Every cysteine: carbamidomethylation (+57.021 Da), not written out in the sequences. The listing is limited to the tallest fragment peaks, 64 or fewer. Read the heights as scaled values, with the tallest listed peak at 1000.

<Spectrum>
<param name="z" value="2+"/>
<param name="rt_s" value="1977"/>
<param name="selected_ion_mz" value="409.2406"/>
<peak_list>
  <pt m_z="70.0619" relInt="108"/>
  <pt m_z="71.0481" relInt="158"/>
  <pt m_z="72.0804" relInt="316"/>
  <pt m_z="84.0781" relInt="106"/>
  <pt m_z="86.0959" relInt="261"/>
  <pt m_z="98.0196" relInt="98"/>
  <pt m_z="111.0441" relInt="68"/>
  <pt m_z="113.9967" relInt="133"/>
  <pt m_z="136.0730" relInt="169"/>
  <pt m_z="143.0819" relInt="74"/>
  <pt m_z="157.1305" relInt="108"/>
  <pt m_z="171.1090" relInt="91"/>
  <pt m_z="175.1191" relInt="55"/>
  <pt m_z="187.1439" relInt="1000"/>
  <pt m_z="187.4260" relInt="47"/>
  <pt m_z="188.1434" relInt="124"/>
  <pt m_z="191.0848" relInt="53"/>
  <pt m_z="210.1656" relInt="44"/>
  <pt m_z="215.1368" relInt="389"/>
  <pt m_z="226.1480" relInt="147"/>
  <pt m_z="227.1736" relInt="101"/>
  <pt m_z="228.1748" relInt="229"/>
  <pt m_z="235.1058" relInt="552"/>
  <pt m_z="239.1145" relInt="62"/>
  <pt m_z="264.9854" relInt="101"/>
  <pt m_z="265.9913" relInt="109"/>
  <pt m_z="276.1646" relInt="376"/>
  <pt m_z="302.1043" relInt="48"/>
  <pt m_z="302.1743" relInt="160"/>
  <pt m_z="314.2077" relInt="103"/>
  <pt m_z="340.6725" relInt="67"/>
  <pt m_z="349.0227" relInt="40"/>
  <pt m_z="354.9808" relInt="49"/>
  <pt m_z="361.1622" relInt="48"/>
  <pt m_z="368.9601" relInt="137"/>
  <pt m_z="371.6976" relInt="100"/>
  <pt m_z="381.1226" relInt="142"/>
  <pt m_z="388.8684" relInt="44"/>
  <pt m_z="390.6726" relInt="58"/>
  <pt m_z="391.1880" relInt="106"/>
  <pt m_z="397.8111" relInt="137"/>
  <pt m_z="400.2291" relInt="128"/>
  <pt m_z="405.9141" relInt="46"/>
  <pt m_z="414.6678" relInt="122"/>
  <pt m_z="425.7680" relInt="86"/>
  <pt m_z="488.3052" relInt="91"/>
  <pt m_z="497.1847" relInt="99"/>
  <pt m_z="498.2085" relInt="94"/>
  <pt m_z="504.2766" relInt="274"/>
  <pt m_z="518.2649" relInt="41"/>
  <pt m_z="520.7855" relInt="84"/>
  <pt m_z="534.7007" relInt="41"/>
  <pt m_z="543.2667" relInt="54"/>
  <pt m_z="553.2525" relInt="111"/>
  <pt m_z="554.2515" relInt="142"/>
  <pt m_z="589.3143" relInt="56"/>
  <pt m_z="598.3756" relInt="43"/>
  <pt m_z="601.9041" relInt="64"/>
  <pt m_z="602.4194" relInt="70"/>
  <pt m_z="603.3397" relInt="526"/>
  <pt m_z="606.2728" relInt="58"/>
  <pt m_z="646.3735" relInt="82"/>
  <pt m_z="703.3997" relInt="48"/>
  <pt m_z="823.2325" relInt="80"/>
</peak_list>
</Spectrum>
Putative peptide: TLVIDTR
Assignment confidence: very high
Next best: none in contention
Modifications: none | Formula: C35H64N10O12 | Theoretical neutral mass: 816.4705 Da | Error: -4.7 ppm | Explained intensity: 42% | Source protein: Uncharacterized protein (L484_009465, W9RWQ1) | Order not fixed by the main ion series: T1-L2
Labelled peaks: 72.0804: Imm-V, 86.0959: Imm-L/I, 175.1191: y1, 187.1439: a2, 215.1368: b2, 276.1646: y2, 302.1743: y5++, 314.2077: b3, 391.1880: y3, 400.2291: precursor-H2O++, 504.2766: y4, 603.3397: y5

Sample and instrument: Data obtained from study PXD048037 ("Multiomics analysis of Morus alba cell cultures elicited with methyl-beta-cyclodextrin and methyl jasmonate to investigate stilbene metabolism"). Origin (species): Morus alba. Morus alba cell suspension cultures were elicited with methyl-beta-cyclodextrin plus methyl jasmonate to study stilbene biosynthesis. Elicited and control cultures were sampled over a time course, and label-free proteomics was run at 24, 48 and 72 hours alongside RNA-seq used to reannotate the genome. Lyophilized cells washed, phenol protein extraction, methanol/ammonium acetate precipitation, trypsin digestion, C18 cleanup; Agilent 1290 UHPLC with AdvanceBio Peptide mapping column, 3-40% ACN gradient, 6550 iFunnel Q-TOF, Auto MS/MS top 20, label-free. Recorded for this sample: material: suspension culture cells; extract: total protein, phenol extraction, tryptic digest. Protease: trypsin. Measured on 6550 iFunnel Q-TOF LC/MS (CID).